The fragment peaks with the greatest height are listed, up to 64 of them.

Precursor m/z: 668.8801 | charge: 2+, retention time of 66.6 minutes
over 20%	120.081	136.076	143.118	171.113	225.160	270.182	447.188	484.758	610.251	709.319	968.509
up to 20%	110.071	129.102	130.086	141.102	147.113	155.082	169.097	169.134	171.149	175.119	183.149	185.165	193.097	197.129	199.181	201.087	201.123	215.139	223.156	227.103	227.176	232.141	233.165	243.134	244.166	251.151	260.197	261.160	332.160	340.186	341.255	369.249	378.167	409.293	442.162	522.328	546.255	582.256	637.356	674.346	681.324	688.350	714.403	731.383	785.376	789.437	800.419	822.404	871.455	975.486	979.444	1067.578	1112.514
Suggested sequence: GLVVPAYDYVLK
Match probability: 0.99
Modifications: none
Calculated monoisotopic mass: 1335.7438 Da
Error: +1.4 ppm
Bonds covered: 9 of 11
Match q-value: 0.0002
From protein: Glycine--tRNA ligase alpha subunit (glyQ, A0A857DFT5)
Position in protein: 227-238
Order taken from the database: G1-L2, Y9-V10
Fragment annotation:
129.102  y1-H2O+
130.086  y1-NH3+
136.076  Y immonium
141.102  int PA-CO
143.118  a2+
147.113  y1+
169.097  int PA
169.134  int VP-CO
171.113  b2+
197.129  int VP
260.197  y2+
270.182  b3+
332.160  int PAY
341.255  y3-H2O+
369.249  b4+
378.167  int DYV
442.162  int YDY
447.188  int PAYD
484.758  y8++
522.328  y4+
610.251  int PAYDY
637.356  y5+
709.319  int PAYDYV
800.419  y6+
871.455  y7+
968.509  y8+
1067.578  y9+

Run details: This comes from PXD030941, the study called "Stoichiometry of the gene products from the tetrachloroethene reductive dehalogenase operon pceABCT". The sample originates from Dehalobacter restrictus. Digestion enzyme: trypsin. Instrument: Orbitrap Exploris 480; fragmentation: HCD.